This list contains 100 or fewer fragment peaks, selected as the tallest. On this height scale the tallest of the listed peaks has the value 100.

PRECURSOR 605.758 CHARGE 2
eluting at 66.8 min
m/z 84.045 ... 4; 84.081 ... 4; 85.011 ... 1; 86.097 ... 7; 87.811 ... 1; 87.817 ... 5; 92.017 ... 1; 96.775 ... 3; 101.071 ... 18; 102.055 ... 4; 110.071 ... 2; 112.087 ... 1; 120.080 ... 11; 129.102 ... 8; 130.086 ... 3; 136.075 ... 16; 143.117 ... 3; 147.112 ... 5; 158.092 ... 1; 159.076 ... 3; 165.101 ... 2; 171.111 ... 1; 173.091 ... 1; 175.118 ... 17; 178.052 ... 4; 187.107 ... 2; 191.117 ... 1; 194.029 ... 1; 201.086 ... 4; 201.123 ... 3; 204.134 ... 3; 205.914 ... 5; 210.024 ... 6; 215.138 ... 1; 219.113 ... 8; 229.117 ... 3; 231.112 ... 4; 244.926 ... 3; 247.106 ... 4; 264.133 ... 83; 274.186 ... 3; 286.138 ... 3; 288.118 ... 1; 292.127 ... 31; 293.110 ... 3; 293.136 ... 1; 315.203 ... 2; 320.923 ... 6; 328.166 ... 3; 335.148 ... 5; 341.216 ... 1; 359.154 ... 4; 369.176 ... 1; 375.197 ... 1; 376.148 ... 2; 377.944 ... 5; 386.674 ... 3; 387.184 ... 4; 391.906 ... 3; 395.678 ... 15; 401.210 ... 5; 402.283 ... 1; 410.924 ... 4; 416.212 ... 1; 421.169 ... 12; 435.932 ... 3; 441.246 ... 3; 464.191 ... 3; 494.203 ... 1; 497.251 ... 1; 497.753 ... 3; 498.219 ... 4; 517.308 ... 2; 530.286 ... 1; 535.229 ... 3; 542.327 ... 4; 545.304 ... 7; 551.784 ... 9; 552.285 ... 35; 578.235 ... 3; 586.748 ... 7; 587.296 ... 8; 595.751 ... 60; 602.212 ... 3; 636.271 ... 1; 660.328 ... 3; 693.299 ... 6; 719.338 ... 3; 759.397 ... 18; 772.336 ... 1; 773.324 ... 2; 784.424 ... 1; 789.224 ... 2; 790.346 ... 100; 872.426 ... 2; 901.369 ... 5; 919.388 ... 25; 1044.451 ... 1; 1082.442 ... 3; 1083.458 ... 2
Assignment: [Carbamidomethyl]-AYEPGTAEC[Carbamidomethyl]R - 85%
Formula: C49H75N15O19S
Matched intensity: 52%
Neutral mass: 1209.501 Da
Order taken from the database: none
Annotated peaks:
ion	m/z
immonium E-H2O	84.045
a1	101.071
immonium E	102.055
immonium R-NH3	112.087
immonium Y	136.075
y1-NH3	158.092
int. GT	159.076
int. TA	173.091
y1	175.118
int. AE	201.086
a2	264.133
b2	292.127
int. YE	293.110
y2	335.148
int. GTAE	359.154
y7-H2O^2	386.674
y7^2	395.678
b3	421.169
y3	464.191
y4	535.229
y5	636.271
y6	693.299
y7-H2O	772.336
y7-NH3	773.324
y7	790.346
y8	919.388
y9	1082.442

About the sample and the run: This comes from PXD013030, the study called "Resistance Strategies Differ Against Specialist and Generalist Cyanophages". Experimental condition: organism: Synechococcus; treatment: cyanophage infection. Cleaved with trypsin. Instrument and fragmentation method: Q Exactive, HCD.